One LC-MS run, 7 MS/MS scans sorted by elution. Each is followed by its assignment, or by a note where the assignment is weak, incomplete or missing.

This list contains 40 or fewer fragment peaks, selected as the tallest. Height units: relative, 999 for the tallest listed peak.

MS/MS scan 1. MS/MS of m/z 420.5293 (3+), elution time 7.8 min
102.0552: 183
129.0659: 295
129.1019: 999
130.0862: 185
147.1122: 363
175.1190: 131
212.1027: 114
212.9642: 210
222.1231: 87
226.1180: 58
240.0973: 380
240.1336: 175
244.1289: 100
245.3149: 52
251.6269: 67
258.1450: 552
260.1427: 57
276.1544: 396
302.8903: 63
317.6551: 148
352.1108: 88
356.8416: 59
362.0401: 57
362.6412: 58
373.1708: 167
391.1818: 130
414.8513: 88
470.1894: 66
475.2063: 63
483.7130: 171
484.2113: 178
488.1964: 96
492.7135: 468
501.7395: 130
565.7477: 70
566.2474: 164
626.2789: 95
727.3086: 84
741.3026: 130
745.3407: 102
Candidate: [Gln->pyro-Glu]-QQEKEDKDEK
Confidence in the match: firm
Explained intensity: 77%; Neutral mass: 1258.566 Da
Fragment assignments:
| m/z | ion |
|---|---|
| 102.0552 | imm. E |
| 129.1019 | y1-H2O |
| 130.0862 | y1-NH3 |
| 147.1122 | y1 |
| 212.1027 | a2 |
| 240.0973 | b2 |
| 244.1289 | int DK |
| 251.6269 | y4-NH3^2+ |
| 258.1450 | y2-H2O |
| 260.1427 | y4^2+ |
| 276.1544 | y2 |
| 317.6551 | y5^2+ |
| 352.1108 | b3-NH3 |
| 362.6412 | b6-NH3^2+ |
| 373.1708 | y3-H2O |
| 391.1818 | y3 |
| 414.8513 | precursor-NH3^3+ |
| 483.7130 | b8-H2O^2+ |
| 484.2113 | b8-H2O^2+ M+1 |
| 488.1964 | int EDKD |
| 492.7135 | b8^2+ |
| 501.7395 | y8-H2O^2+ |
| 626.2789 | b5 |
| 741.3026 | b6 |
| 745.3407 | y6-H2O |

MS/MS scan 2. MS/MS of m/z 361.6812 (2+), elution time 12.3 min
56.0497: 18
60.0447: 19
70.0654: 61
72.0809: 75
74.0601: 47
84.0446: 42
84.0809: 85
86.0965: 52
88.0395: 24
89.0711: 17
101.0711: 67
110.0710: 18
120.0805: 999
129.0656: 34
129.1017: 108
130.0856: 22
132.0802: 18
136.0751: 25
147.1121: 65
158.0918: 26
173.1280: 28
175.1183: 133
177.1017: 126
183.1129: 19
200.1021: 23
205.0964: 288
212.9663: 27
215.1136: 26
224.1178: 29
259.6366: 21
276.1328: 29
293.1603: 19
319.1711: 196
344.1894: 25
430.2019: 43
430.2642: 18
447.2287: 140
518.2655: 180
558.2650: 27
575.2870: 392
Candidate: FGAQGSR
Confidence in the match: firm
Explained intensity: 79%; Neutral mass: 721.348 Da
Fragment assignments:
| m/z | ion |
|---|---|
| 60.0447 | imm. S |
| 84.0446 | imm. Q-NH3 |
| 101.0711 | imm. Q |
| 120.0805 | imm. F |
| 129.0656 | int GA |
| 158.0918 | y1-NH3 |
| 175.1183 | y1 |
| 177.1017 | a2 |
| 200.1021 | int AQ |
| 205.0964 | b2 |
| 215.1136 | y4-H2O^2+ |
| 224.1178 | y4^2+ |
| 259.6366 | y5^2+ |
| 276.1328 | b3 |
| 319.1711 | y3 |
| 430.2019 | y4-NH3 |
| 447.2287 | y4 |
| 518.2655 | y5 |
| 558.2650 | y6-NH3 |
| 575.2870 | y6 |

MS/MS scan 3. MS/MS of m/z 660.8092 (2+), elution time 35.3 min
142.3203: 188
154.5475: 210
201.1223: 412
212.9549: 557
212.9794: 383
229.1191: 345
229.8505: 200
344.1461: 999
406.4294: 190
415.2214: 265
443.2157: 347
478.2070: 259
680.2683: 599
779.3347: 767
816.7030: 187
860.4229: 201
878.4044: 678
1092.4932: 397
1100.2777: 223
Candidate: VEDVVVSDEC[Propionamide]R
Confidence in the match: firm
Explained intensity: 68%; Neutral mass: 1319.604 Da
Fragment assignments:
| m/z | ion |
|---|---|
| 201.1223 | a2 |
| 229.1191 | b2 |
| 344.1461 | b3 |
| 415.2214 | a4 |
| 443.2157 | b4 |
| 478.2070 | y3 |
| 680.2683 | y5 |
| 779.3347 | y6 |
| 878.4044 | y7 |
| 1092.4932 | y9 |

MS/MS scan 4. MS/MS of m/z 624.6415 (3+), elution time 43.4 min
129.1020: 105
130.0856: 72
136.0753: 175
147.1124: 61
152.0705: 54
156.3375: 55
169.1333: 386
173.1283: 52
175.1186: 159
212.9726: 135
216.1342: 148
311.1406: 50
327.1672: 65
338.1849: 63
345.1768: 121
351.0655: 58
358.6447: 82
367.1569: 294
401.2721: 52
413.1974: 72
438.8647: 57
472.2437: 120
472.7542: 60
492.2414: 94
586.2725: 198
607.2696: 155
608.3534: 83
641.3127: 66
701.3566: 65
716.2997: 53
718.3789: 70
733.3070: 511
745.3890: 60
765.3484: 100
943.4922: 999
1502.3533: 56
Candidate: RWENM[Oxidation]PVPQSLQTNR
Confidence in the match: good
Explained intensity: 47%; Neutral mass: 1870.903 Da
Fragment assignments:
| m/z | ion |
|---|---|
| 175.1186 | y1 |
| 358.6447 | b5-NH3^2+ |
| 367.1569 | b5^2+ |
| 586.2725 | b4 |
| 701.3566 | y6-NH3 |
| 718.3789 | y6 |
| 733.3070 | b5 |
| 943.4922 | y8 |

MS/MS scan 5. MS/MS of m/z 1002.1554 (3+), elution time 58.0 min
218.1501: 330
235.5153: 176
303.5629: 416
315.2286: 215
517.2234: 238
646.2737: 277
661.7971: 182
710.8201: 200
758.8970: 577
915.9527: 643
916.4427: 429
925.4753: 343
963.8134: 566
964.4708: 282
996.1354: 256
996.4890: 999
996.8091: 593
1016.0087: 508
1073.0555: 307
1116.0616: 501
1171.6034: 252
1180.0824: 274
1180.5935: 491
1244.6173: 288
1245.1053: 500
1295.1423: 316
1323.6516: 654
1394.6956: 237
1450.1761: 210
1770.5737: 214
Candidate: DDKGTEQSITVAQDEGIRPNTTMEGLAK
Confidence in the match: good
Explained intensity: 63%; Neutral mass: 3003.444 Da
Fragment assignments:
| m/z | ion |
|---|---|
| 218.1501 | y2 |
| 517.2234 | b5 |
| 646.2737 | b6 |
| 758.8970 | y14^2+ |
| 915.9527 | y17^2+ |
| 963.8134 | y27^3+ |
| 964.4708 | y9 |
| 996.1354 | precursor-H2O^3+ |
| 996.4890 | precursor-NH3^3+ |
| 1016.0087 | y19^2+ |
| 1116.0616 | y21^2+ |
| 1180.0824 | y22^2+ |
| 1180.5935 | y22^2+ M+1 |
| 1244.6173 | y23^2+ |
| 1295.1423 | y24^2+ |
| 1323.6516 | y25^2+ |

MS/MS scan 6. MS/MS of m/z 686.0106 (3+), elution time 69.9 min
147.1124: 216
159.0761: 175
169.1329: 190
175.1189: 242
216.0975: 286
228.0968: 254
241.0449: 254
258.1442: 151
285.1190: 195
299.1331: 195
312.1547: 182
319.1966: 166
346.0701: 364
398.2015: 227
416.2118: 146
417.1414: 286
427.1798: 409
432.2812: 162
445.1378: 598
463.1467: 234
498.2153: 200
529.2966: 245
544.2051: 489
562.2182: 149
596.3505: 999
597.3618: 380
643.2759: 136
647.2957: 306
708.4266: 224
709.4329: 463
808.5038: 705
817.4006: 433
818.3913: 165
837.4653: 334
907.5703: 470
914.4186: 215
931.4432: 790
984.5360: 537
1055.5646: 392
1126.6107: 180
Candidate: TNSLLPVDDAVNGLNEEQK
Confidence in the match: good
Explained intensity: 31%; Neutral mass: 2055.010 Da
Fragment assignments:
| m/z | ion |
|---|---|
| 147.1124 | y1 |
| 216.0975 | b2 |
| 258.1442 | y2-NH3 |
| 285.1190 | b3-H2O |
| 312.1547 | int PVD |
| 398.2015 | b4-H2O |
| 416.2118 | b4 |
| 427.1798 | int PVDD |
| 498.2153 | int PVDDA |
| 529.2966 | b5 |
| 647.2957 | y5 |
| 817.4006 | y7 |
| 914.4186 | y8-NH3 |
| 931.4432 | y8 |

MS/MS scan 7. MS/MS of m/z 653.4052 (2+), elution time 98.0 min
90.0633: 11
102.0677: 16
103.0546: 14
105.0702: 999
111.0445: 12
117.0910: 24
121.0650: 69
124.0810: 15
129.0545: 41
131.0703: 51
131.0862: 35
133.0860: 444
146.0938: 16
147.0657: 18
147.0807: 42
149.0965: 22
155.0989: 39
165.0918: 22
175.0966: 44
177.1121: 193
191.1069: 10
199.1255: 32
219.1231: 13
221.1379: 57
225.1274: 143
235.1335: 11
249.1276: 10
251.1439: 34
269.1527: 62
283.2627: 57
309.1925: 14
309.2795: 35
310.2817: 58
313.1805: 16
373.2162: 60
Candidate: [Gln->pyro-Glu]-QLKKQTVPKPR
Confidence in the match: tentative
Neutral mass: 1304.796 Da
Fragment assignments:
| m/z | ion |
|---|---|
| 225.1274 | b2 |

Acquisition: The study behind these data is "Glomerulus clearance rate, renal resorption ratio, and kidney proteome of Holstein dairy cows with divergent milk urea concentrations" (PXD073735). Sample: Bos taurus. Experimental condition: strain: German Holstein; material: kidney cortex and medulla; medium: total mixed ration, 15% crude protein. Proteolysis was carried out with trypsin. The instrument in this experiment was Q Exactive HF.